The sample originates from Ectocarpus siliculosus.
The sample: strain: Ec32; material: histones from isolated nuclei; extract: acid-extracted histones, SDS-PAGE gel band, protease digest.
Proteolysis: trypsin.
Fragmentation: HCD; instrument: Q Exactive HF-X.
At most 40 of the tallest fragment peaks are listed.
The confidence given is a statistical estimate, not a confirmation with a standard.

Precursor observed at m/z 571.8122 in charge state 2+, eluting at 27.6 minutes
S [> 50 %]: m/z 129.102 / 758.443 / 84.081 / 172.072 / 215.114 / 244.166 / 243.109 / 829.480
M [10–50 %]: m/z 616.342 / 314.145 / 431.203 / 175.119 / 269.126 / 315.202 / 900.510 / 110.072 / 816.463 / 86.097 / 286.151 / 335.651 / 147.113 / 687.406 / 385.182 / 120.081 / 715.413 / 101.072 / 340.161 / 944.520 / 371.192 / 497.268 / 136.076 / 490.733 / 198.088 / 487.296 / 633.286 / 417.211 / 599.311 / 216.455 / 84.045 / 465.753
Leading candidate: GGGAAAATATVAPK (99%)
Theoretical neutral mass: 1141.6091 Da
Error: +0.6 ppm
Explained intensity: 54%
Bonds covered: 8 of 13
Taxon: Ectocarpus siliculosus
Neutral mass: 1141.610 Da
Order taken from the database: T8-V11
Assigned peaks: 147.113: y1 +K | 244.166: y2 +P | 315.202: y3 +A | 687.406: y7 | 758.443: y8 +A | 829.480: y9 +A | 900.510: y10 +A | 172.072: b3 +GGG | 243.109: b4 +A | 314.145: b5 +A | 385.182: b6 +A | 129.102: y1-H2O | 215.114: a4 | 286.151: a5 | 84.081: imm K-NH3